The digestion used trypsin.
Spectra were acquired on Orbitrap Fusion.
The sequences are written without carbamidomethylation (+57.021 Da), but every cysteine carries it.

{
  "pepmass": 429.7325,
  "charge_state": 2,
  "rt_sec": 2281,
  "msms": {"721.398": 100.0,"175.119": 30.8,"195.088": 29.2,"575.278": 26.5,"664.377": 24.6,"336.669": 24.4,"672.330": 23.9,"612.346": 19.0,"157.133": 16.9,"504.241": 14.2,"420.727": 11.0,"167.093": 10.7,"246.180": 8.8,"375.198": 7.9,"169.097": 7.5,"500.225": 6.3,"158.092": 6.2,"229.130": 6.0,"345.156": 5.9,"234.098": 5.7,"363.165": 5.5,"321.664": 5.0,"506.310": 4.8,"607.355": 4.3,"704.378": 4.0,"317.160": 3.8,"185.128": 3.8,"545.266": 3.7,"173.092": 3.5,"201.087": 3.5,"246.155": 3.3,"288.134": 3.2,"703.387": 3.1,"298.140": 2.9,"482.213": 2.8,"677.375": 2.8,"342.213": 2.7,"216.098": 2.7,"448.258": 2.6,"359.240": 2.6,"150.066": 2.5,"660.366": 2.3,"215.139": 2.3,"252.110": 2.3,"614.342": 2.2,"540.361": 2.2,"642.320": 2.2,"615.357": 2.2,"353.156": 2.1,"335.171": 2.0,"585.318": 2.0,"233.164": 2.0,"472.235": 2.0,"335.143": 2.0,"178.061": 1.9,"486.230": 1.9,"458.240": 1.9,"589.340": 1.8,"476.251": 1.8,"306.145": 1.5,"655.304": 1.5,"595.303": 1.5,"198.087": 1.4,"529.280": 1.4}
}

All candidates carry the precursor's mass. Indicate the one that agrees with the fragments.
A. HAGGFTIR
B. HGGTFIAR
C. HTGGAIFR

Result: B, HGGTFIAR. b and y ions matched in the spectrum: 2 for A, 11 for B and 4 for C.

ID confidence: 99%
Fragment ions: 158.09 [y(1)-NH3], 167.09 [a(2)], 175.12 [y(1)], 195.09 [b(2)], 198.09 [int(GGT-H2O)], 216.10 [int(GGT)], 229.13 [y(2)-NH3], 234.10 [b(3)-H2O], 246.16 [y(2)], 252.11 [b(3)], 288.13 [int(GTF-H2O)], 306.15 [int(GTF)], 335.14 [b(4)-H2O], 342.21 [y(3)-NH3], 353.16 [b(4)], 359.24 [y(3)], 363.17 [int(GGTF)], 420.73 [precursor-H2O++], 482.21 [b(5)-H2O], 500.23 [b(5)], 506.31 [y(4)], 589.34 [y(5)-H2O], 595.30 [b(6)-H2O], 607.36 [y(5)], 664.38 [y(6)], 703.39 [y(7)-H2O], 704.38 [y(7)-NH3], 721.40 [y(7)]
Likely interfering peptide: AIPAEAER, 2+, precursor 428.73. Ions: 185.13 [b(2)], 375.20 [y(3)], 504.24 [y(4)], 575.28 [y(5)], 672.33 [y(6)]